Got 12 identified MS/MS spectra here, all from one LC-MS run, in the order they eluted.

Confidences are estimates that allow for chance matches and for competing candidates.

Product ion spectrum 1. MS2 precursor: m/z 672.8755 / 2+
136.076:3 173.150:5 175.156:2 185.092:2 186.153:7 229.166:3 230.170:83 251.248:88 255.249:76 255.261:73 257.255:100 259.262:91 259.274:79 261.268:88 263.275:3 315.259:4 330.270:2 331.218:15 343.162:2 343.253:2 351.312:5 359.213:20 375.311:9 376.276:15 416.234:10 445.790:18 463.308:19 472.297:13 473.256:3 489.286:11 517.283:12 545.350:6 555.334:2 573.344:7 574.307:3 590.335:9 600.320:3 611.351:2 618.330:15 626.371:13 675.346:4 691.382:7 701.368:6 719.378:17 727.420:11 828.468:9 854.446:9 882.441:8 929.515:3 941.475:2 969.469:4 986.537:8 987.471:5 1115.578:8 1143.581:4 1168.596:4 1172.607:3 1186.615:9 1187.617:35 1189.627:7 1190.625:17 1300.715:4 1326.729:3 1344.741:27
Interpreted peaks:
376.276: y1
463.308: y2
626.371: y3
727.420: y4
828.468: y5
929.515: y6
986.537: y7
359.213: b1
416.234: b2
517.283: b3
618.330: b4
719.378: b5
882.441: b6
969.469: b7
600.320: b4-H2O
701.368: b5-H2O
331.218: a1
489.286: a3
590.335: a4
691.382: a5
854.446: a6
941.475: a7
1344.741: p
136.076: Y immonium
230.170: intact tag
Candidate: (tmt)-EGTTTYSK(tmt) (confidence 0.99)
Modified residues: a TMT 6/10/11-plex tag on the N-terminus and a TMT 6/10/11-plex tag on K8
Matched intensity: 30%

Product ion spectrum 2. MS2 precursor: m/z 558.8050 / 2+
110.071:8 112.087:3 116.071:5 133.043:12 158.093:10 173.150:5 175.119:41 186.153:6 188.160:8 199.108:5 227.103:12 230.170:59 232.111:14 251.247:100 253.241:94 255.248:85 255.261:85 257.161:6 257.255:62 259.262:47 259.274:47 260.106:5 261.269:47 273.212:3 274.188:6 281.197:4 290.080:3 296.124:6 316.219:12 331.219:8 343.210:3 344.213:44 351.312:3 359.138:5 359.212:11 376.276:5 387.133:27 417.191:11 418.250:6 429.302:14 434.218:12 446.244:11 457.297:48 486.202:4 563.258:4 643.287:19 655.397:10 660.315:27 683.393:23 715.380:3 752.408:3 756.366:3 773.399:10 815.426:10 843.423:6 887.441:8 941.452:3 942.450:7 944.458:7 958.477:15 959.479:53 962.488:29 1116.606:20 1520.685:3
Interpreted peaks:
175.119: y1
274.188: y2
434.218: y3
563.258: y4
660.315: y5
773.399: y6
344.213: b1
457.297: b2
683.393: b4
843.423: b5
158.093: y1-NH3
257.161: y2-NH3
417.191: y3-NH3
643.287: y5-NH3
756.366: y6-NH3
316.219: a1
429.302: a2
655.397: a4
815.426: a5
1116.606: p
387.133: internal PEC(cam)
486.202: internal PEC(cam)V
112.087: R-NH3 immonium
133.043: C(cam) immonium
230.170: intact tag
Candidate: (tmt)-NLPEC(cam)VR (confidence 0.99)
Modified residues: a TMT 6/10/11-plex tag on the N-terminus and carbamidomethylation on C5
Matched intensity: 34%

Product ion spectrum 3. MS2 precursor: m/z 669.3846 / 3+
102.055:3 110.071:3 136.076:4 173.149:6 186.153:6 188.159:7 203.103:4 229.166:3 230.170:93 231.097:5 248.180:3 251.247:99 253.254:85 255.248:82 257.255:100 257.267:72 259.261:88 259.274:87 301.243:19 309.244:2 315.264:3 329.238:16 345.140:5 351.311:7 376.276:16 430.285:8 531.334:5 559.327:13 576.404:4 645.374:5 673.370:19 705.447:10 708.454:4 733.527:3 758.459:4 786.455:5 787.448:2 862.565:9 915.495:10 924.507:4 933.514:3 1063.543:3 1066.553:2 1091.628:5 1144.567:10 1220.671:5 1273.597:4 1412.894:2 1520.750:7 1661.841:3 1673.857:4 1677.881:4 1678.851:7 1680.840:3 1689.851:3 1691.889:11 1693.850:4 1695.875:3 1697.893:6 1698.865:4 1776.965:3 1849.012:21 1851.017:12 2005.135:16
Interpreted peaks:
376.276: y1
733.527: y2
862.565: y3
1091.628: y5
1220.671: y6
1677.881: y10
329.238: b1
430.285: b2
559.327: b3
673.370: b4
786.455: b5
915.495: b6
1144.567: b8
1273.597: b9
301.243: a1
531.334: a3
645.374: a4
758.459: a5
102.055: E immonium
230.170: intact tag
Candidate: (tmt)-VTENLENDEK(tmt)K(tmt) (confidence 0.90)
Modified residues: a TMT 6/10/11-plex tag on the N-terminus, a TMT 6/10/11-plex tag on K10 and a TMT 6/10/11-plex tag on K11
Matched intensity: 24%

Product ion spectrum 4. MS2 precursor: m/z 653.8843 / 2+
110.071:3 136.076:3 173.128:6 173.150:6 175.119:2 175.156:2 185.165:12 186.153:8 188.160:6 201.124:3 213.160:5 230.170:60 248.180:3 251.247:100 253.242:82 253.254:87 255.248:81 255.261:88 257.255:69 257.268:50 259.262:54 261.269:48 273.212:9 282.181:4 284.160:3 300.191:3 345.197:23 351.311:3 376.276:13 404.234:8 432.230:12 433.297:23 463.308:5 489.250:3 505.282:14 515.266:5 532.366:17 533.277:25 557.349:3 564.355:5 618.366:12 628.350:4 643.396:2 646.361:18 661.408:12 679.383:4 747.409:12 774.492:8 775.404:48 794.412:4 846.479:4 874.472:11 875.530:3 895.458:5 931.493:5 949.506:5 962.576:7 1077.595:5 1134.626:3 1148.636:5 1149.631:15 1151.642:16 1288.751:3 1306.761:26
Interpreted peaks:
376.276: y1
433.297: y2
532.366: y3
661.408: y4
774.492: y5
962.576: y7
345.197: b1
432.230: b2
533.277: b3
646.361: b4
775.404: b5
874.472: b6
931.493: b7
643.396: y4-H2O
515.266: b3-H2O
628.350: b4-H2O
404.234: a2
505.282: a3
618.366: a4
747.409: a5
846.479: a6
1306.761: p
230.170: intact tag
Candidate: (tmt)-DSTLEVGK(tmt) (confidence 0.99)
Modified residues: a TMT 6/10/11-plex tag on the N-terminus and a TMT 6/10/11-plex tag on K8
Matched intensity: 31%

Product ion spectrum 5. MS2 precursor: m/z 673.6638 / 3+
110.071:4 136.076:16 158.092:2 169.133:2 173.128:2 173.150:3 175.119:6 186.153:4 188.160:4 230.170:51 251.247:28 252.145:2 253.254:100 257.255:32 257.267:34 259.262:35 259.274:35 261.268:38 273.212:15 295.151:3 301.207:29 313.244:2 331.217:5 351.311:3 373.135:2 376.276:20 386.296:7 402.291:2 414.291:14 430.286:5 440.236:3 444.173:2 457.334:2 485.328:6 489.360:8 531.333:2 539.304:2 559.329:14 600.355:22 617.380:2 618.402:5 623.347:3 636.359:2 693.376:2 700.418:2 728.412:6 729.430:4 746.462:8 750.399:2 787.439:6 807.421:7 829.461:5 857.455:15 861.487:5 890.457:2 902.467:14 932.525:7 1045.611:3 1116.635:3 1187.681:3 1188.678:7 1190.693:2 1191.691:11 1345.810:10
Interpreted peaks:
175.119: y1
440.236: y3
539.304: y4
636.359: y5
693.376: y6
750.399: y7
807.421: y8
331.217: b1
430.286: b2
559.329: b3
787.439: b5
902.467: b6
158.092: y1-NH3
295.151: y2-NH3
890.457: y9-CH4SO
402.291: a2
531.333: a3
110.071: H immonium
136.076: Y immonium
230.170: intact tag
Candidate: (tmt)-TVELDDYM(ox)GGGPVQHR (confidence 0.90)
Modified residues: a TMT 6/10/11-plex tag on the N-terminus and oxidation on M8
Matched intensity: 21%
Further peaks fit a co-eluting peptide: (tmt)-AIADQEIK(tmt) (2+, m/z 673.41): y1 376.276, b2 414.291, b3 485.328, y2 489.360, b4 600.355, y3 618.402, b5 728.412, y4 746.462, b6 857.455, y5 861.487, y6 932.525, y7 1045.611

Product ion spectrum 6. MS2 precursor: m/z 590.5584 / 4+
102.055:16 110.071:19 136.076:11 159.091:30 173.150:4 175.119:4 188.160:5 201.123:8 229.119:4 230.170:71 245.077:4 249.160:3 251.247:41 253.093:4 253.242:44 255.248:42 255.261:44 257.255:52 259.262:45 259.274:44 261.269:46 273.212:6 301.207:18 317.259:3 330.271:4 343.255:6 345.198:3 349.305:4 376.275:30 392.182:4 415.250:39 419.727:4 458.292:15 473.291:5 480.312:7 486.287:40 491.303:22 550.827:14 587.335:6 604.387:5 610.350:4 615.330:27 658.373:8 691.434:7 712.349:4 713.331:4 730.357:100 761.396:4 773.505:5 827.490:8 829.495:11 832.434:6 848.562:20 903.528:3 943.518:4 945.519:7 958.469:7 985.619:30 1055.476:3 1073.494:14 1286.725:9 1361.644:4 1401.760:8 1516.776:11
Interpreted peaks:
376.275: y1
491.303: y2
848.562: y3
985.619: y4
550.827: y5++
1286.725: y6
1401.760: y7
1516.776: y8
301.207: b1
415.250: b2
486.287: b3
615.330: b4
730.357: b5
958.469: b7
1073.494: b8
473.291: y2-H2O
712.349: b5-H2O
713.331: b5-NH3
1055.476: b8-H2O
273.212: a1
458.292: a3
587.335: a4
201.123: internal DL-CO
229.119: internal DL
245.077: internal ED
253.093: internal DH
610.350: internal DHK(tmt)
102.055: E immonium
110.071: H immonium
159.091: W immonium
230.170: intact tag
Candidate: (tmt)-ANAEDLDDWDHK(tmt)DK(tmt) (confidence 0.99)
Modified residues: a TMT 6/10/11-plex tag on the N-terminus, a TMT 6/10/11-plex tag on K12 and a TMT 6/10/11-plex tag on K14
Matched intensity: 55%

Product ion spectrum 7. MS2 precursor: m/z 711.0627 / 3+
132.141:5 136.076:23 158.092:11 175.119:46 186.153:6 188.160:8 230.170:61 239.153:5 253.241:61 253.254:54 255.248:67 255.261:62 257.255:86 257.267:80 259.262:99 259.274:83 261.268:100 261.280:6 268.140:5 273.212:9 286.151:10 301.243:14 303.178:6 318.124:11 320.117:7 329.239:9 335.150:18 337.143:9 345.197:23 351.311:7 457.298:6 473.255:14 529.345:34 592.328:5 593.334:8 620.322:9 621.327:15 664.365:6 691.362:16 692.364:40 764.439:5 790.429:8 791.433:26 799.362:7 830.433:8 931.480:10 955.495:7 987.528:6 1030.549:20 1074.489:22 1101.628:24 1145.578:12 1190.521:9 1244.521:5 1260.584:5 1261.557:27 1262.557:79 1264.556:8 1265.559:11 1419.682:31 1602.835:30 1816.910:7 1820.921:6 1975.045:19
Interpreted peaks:
175.119: y1
303.178: y2
529.345: y4
830.433: y7
931.480: y8
1030.549: y9
1145.578: y10
329.239: b1
457.298: b2
1101.628: b6
1602.835: b11
158.092: y1-NH3
286.151: y2-NH3
301.243: a1
230.170: intact tag
Candidate: (tmt)-VQGK(tmt)DDVTGEDLIQR (confidence 0.99)
Modified residues: a TMT 6/10/11-plex tag on the N-terminus and a TMT 6/10/11-plex tag on K4
Matched intensity: 20%

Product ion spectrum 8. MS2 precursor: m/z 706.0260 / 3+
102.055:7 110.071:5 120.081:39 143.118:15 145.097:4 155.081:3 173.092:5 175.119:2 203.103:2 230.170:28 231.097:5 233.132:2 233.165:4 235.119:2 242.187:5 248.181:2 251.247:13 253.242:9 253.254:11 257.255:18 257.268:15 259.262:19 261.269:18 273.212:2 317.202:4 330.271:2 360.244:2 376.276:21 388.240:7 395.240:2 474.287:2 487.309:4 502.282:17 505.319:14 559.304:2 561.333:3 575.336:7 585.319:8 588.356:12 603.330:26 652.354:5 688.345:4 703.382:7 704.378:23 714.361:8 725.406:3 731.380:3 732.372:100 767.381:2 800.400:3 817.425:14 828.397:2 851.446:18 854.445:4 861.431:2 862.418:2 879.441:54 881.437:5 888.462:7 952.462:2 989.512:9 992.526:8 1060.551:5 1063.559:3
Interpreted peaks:
376.276: y1
505.319: y2
652.354: y3
767.381: y4
952.462: y6
317.202: b1
388.240: b2
502.282: b3
603.330: b4
732.372: b5
879.441: b6
992.526: b7
1063.559: b8
487.309: y2-H2O
588.356: y3-CH4SO
703.382: y4-CH4SO
817.425: y5-CH4SO
888.462: y6-CH4SO
989.512: y7-CH4SO
1060.551: y8-CH4SO
585.319: b4-H2O
714.361: b5-H2O
861.431: b6-H2O
862.418: b6-NH3
360.244: a2
474.287: a3
575.336: a4
704.378: a5
851.446: a6
145.097: internal AT-CO
155.081: internal AT-H2O
173.092: internal AT
203.103: internal TE-CO
231.097: internal TE
102.055: E immonium
120.081: F immonium
230.170: intact tag
Candidate: (tmt)-SANTEFIATANDM(ox)EK(tmt) (confidence 0.99)
Modified residues: a TMT 6/10/11-plex tag on the N-terminus, oxidation on M13 and a TMT 6/10/11-plex tag on K15
Matched intensity: 74%

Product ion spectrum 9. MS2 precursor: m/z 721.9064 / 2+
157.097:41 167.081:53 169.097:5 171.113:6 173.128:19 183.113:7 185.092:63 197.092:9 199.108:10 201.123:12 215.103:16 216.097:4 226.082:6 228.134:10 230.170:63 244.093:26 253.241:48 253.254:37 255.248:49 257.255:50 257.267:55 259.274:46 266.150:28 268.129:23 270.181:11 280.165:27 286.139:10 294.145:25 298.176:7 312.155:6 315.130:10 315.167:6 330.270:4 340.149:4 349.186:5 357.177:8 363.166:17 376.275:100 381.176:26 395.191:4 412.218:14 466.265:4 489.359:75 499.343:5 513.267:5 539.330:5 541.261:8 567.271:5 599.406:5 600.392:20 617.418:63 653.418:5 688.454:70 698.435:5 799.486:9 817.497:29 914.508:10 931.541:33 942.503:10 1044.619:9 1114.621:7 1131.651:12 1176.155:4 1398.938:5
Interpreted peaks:
376.275: y1
489.359: y2
617.418: y3
688.454: y4
817.497: y5
931.541: y6
1044.619: y7
1131.651: y8
215.103: b2
312.155: b3
599.406: y3-H2O
600.392: y3-NH3
799.486: y5-H2O
914.508: y6-NH3
1114.621: y8-NH3
197.092: b2-H2O
294.145: b3-H2O
381.176: b4-H2O
268.129: internal TPS-H2O
280.165: internal PSL-H2O
286.139: internal TPS
298.176: internal PSL
315.130: internal NEA
315.167: internal SLN
357.177: internal LNE
412.218: internal PSLN
541.261: internal PSLNE
230.170: intact tag
Candidate: (ac)-ATPSLNEAQLK(tmt) (confidence 0.99)
Modified residues: acetylation on the N-terminus and a TMT 6/10/11-plex tag on K11
Matched intensity: 51%

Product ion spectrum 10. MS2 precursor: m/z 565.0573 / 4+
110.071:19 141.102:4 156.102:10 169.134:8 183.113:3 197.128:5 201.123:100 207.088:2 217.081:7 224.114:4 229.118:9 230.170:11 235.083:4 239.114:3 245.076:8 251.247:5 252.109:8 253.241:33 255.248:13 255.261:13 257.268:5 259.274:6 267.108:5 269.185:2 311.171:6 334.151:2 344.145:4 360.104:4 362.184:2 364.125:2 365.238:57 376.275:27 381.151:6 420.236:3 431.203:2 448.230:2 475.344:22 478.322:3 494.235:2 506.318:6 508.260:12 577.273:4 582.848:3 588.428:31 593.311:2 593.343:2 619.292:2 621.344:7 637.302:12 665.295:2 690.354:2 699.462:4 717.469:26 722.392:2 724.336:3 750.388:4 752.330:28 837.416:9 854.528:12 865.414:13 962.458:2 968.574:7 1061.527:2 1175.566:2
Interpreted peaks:
376.275: y1
475.344: y2
588.428: y3
717.469: y4
854.528: y5
968.574: y6
582.848: y8++
699.462: y4-H2O
311.171: internal PVN
360.104: internal DED
381.151: internal NHE
448.230: internal PVNH
494.235: internal NHEL
577.273: internal PVNHE
690.354: internal PVNHEL
110.071: H immonium
230.170: intact tag
Candidate: (tmt)-DIDEDYLPVNHELVK(tmt) (confidence 0.98)
Modified residues: a TMT 6/10/11-plex tag on the N-terminus and a TMT 6/10/11-plex tag on K15
Matched intensity: 30%

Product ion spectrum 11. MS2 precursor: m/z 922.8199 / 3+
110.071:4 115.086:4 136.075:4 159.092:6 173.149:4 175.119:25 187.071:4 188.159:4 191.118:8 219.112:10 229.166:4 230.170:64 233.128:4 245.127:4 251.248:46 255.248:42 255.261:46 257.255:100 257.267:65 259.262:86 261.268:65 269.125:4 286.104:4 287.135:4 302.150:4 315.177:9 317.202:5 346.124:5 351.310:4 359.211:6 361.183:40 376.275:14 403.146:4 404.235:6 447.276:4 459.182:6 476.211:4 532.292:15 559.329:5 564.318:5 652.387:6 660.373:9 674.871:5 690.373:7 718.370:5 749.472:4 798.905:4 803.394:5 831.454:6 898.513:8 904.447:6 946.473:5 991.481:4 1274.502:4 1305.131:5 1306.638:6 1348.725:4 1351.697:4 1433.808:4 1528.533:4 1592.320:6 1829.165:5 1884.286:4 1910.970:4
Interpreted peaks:
376.275: y1
652.387: y3
359.211: b1
559.329: b3
660.373: b4
564.318: b8++
898.513: b6-NH3
230.170: intact tag
Candidate: (tmt)-ESLTVRPDSTTPLEETEEFK(tmt) (confidence 0.90)
Modified residues: a TMT 6/10/11-plex tag on the N-terminus and a TMT 6/10/11-plex tag on K20
Matched intensity: 14%

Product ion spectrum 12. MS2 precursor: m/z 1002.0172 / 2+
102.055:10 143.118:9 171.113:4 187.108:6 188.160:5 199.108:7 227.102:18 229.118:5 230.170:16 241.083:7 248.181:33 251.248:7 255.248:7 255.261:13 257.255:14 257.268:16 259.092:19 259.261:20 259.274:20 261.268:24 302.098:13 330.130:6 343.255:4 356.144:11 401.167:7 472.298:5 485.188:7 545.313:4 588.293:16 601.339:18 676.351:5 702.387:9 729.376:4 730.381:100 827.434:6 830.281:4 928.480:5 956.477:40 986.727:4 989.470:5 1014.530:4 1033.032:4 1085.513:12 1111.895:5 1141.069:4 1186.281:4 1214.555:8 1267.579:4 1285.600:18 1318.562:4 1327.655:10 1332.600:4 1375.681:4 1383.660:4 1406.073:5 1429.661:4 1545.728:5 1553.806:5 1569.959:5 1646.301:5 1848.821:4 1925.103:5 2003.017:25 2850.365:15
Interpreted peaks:
588.293: y5
1014.530: y9
1327.655: y12
1545.728: y14
545.313: b3
676.351: b4
989.470: b7
230.170: intact tag
Candidate: (tmt)-DLSMPTDIVVDMPANR (confidence 0.90)
Modified residues: a TMT 6/10/11-plex tag on the N-terminus
Matched intensity: 9%

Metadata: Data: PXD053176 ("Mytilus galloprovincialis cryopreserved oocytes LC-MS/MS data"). Sample organism: Mytilus galloprovincialis. Sample details: material: oocytes; multiplexed conditions: seawater control, DMSO 1.5 M, ethylene glycol 1.5 M, each cryoprotectant with flash freezing or monitored slow freezing; fraction: 3. Enzymatic digestion was performed using trypsin. Instrument: LTQ Orbitrap Elite.